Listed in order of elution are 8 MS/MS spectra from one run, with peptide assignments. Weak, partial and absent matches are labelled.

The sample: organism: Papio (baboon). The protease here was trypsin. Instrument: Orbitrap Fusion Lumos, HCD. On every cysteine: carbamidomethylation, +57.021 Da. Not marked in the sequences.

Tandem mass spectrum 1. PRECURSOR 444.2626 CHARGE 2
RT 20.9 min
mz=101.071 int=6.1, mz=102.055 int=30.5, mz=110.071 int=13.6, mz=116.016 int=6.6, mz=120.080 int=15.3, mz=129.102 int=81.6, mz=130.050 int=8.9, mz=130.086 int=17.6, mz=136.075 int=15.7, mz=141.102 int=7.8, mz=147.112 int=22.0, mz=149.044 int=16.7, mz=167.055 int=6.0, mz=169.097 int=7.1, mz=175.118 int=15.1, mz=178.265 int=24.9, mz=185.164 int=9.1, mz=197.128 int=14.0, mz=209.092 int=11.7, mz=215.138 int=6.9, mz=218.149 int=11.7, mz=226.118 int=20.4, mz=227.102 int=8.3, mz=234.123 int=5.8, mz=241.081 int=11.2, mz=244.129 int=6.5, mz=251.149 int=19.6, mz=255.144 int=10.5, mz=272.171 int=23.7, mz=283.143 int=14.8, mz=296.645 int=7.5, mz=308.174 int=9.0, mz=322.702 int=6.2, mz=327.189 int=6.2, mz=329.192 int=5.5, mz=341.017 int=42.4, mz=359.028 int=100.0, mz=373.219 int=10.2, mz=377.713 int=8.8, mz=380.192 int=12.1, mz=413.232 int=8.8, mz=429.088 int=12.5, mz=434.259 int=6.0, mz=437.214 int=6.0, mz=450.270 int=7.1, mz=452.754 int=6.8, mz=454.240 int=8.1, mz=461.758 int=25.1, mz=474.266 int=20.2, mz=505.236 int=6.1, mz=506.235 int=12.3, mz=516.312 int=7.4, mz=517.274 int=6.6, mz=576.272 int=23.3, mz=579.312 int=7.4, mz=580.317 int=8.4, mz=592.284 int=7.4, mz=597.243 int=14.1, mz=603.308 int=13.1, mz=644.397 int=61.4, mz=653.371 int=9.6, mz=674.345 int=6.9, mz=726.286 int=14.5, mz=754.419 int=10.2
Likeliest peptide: DKPLSSIK 0.85; alternatively anything else 0.15
Ion assignments:
* 129.10 = y1-18
* 644.40 = y6
* 147.11 = y1
* 226.12 = b2-18
* 130.09 = y1-17
* 227.10 = b2-17
* 244.13 = b2
* 322.70 = y6^2+
* 434.26 = y4
Likely also present: IHEGCEEPATHNALAK (4+, m/z 444.96): y2 218.15, b2 251.15, b3 380.19, b4 437.21, y5 516.31, b5 597.24, y6 653.37, b6 726.29, y7 754.42

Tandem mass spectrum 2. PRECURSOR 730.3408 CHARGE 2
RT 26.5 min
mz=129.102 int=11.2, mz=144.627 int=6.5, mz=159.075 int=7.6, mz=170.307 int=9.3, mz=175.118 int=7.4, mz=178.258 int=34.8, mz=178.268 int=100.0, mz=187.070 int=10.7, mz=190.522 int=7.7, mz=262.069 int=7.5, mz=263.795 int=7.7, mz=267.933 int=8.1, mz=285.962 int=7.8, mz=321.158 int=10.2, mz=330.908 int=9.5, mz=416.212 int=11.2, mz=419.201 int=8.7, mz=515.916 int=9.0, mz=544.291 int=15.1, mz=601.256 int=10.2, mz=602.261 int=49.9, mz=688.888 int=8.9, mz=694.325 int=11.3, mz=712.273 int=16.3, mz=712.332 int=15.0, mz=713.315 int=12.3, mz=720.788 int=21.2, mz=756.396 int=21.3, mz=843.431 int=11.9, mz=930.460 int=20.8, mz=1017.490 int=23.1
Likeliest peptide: DAQQSSSPAADNLR 0.90
Ion assignments:
* 1017.49 = y10
* 756.40 = y7
* 930.46 = y9
* 843.43 = y8
* 187.07 = b2
* 159.08 = a2
* 175.12 = y1

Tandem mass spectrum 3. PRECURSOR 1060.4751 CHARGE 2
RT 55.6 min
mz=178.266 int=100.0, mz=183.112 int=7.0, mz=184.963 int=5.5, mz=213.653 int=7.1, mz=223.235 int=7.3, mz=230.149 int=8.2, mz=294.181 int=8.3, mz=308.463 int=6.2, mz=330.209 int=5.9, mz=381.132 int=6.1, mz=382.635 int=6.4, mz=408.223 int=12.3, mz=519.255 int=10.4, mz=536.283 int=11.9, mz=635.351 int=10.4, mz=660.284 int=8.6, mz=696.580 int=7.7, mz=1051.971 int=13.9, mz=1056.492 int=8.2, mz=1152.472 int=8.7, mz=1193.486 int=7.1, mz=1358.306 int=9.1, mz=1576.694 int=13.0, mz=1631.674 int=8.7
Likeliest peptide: ADETKDEQFEEYVQNFK 0.90
Ion assignments:
* 1051.97 = parent-17^2+
* 408.22 = y3
* 536.28 = y4
* 519.26 = y4-17
* 635.35 = y5
* 660.28 = b6
* 294.18 = y2
* 1056.49 = y8
* 1193.49 = b10

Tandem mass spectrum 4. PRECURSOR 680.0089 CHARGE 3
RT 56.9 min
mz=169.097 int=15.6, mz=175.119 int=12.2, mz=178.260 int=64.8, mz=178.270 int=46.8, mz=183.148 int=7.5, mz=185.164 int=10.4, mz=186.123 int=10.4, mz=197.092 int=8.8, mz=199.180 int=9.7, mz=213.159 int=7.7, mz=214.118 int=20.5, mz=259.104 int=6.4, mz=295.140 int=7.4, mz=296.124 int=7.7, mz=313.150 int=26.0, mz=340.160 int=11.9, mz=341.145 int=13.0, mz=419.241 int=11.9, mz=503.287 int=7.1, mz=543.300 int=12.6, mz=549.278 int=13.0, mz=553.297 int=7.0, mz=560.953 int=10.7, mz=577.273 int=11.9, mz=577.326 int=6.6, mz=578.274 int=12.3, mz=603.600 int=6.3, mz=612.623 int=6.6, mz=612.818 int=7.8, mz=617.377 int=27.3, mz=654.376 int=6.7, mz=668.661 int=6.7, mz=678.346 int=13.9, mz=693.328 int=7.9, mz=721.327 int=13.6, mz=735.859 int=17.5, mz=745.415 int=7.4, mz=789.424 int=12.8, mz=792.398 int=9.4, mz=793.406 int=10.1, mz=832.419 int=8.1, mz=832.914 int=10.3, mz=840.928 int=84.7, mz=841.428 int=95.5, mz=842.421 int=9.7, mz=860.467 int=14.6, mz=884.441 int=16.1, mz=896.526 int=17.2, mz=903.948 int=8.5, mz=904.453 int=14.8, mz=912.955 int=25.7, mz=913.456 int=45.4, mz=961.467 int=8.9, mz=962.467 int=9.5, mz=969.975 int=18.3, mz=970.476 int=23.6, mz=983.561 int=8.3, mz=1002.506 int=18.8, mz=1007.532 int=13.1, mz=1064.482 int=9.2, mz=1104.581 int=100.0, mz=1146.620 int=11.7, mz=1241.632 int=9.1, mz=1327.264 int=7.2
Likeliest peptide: VNGSPIDNHPFAGDVVFPR 0.99
Ion assignments:
* 1104.58 = y10
* 841.43 = y15^2+ 13C
* 840.93 = y15^2+
* 913.46 = y17^2+ 13C
* 617.38 = y5
* 912.96 = y17^2+
* 970.48 = y18^2+ 13C
* 214.12 = b2
* 969.98 = y18^2+
* 735.86 = y13^2+
* 884.44 = y16^2+
* 904.45 = y17-18^2+ 13C
* 860.47 = y8
* 678.35 = y12^2+
* 1007.53 = y9
* 341.15 = b4-17
* 789.42 = y7
* 175.12 = y1
* 340.16 = b4-18
* 419.24 = y3
* 577.27 = internal PIDNH
* 186.12 = a2
* 832.91 = y15-17^2+ 13C
* 792.40 = y14^2+
* 1241.63 = y11
* 961.47 = y18-17^2+
* 197.09 = b2-17
* 903.95 = y17-18^2+
* 832.42 = y15-17^2+
* 259.10 = internal NGS

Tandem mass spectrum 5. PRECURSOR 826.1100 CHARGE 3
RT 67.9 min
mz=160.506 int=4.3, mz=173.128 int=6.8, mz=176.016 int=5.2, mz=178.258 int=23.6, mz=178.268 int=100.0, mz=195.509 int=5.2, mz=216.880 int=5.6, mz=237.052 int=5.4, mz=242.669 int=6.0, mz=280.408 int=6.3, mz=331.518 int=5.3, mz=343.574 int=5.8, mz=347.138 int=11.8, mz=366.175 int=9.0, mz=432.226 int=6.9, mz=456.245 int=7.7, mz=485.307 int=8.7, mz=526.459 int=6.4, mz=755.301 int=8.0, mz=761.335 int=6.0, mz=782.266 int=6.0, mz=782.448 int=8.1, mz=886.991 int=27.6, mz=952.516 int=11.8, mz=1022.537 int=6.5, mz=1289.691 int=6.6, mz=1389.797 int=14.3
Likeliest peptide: MSQLLMPGGTAPSPLRPWAPQIK 0.60; alternatively anything else 0.40
Ion assignments:
* 886.99 = y17^2+
* 1389.80 = y12
* 347.14 = b3
* 952.52 = y18^2+
* 485.31 = y4

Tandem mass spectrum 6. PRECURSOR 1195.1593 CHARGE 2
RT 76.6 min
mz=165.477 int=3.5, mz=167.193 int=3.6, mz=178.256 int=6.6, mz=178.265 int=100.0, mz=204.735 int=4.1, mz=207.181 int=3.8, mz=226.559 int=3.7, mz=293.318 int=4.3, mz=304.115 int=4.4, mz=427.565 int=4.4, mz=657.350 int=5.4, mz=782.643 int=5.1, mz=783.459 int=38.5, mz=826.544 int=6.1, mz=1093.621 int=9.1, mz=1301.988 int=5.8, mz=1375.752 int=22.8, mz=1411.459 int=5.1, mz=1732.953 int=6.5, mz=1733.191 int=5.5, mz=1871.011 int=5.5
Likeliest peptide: AVASLNTPFIPANPNVPPLESIK 0.60; alternatively anything else 0.40
Ion assignments:
* 783.46 = y7
* 1375.75 = y13
* 1093.62 = y10
* 1732.95 = y16
* 657.35 = b7

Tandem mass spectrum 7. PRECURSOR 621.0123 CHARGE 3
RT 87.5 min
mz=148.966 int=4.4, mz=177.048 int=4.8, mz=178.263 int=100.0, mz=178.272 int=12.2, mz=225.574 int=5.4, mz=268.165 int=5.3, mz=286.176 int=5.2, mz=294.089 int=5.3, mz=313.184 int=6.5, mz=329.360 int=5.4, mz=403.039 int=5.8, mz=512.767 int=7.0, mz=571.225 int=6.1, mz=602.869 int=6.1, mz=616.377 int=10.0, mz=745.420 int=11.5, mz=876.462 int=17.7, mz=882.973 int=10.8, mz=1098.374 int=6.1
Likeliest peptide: IATIPAFGTIMETVIQR 0.90
Ion assignments:
* 876.46 = y7
* 745.42 = y6
* 616.38 = y5
* 268.17 = b3-18
* 286.18 = b3

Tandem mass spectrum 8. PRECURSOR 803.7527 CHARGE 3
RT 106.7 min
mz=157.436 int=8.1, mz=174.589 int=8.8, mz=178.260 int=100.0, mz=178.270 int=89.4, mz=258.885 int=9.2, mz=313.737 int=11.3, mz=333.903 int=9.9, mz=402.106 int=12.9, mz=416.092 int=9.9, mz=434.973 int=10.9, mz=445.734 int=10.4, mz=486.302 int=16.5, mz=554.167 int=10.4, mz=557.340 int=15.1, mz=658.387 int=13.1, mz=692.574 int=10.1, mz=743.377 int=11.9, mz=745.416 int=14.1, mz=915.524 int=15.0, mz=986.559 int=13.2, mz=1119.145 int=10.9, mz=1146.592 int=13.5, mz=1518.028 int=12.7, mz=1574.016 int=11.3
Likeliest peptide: AADPISTFLFSICALGSTAPTLR 0.90
Ion assignments:
* 486.30 = y4
* 557.34 = y5
* 915.52 = y9
* 745.42 = y7
* 1146.59 = y11
* 986.56 = y10
* 658.39 = y6